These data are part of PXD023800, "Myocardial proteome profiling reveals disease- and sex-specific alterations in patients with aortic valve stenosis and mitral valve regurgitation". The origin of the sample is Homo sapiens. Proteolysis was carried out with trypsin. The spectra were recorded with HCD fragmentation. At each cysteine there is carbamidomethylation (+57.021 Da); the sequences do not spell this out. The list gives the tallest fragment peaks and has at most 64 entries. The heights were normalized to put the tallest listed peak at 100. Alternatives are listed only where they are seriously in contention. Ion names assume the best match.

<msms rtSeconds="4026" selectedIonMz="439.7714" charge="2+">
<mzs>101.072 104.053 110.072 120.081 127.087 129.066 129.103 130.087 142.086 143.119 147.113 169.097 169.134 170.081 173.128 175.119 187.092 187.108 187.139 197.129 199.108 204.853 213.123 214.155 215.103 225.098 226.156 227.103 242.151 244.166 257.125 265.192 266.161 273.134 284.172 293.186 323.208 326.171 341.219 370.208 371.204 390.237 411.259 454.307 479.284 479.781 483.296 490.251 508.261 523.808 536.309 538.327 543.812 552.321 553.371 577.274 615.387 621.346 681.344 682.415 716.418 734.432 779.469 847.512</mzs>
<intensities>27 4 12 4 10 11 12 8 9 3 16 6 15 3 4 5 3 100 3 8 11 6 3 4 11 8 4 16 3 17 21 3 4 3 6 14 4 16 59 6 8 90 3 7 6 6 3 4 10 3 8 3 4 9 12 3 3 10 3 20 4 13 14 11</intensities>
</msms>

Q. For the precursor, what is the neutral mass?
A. Take the m/z, subtract 1.00728, multiply what remains by 2, and you get 877.528 Da.

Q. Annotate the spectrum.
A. 147.113 (y1 +K) | 244.166 (y2 +P) | 341.219 (y3 +P) | 454.307 (y4 +L) | 553.371 (y5 +V) | 682.415 (y6 +E) | 779.469 (y7 +P) | 390.237 (y7++) | 197.129 (b2 +VP) | 326.171 (b3 +E) | 538.327 (b5 +VL) | 129.103 (y1-H2O) | 130.087 (y1-NH3) | 226.156 (y2-H2O) | 323.208 (y3-H2O) | 169.134 (a2) | 536.309 (internal-PEVLP)

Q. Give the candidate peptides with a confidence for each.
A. VPEVLPPK - high, 99%
Probable co-eluting peptide: DVGAQILLHSHK, charge 3, m/z 439.91; its peaks: 215.103 (b2) | 284.172 (y2) | 371.204 (y3) | 508.261 (y4) | 621.346 (y5) | 734.432 (y6) | 847.512 (y7)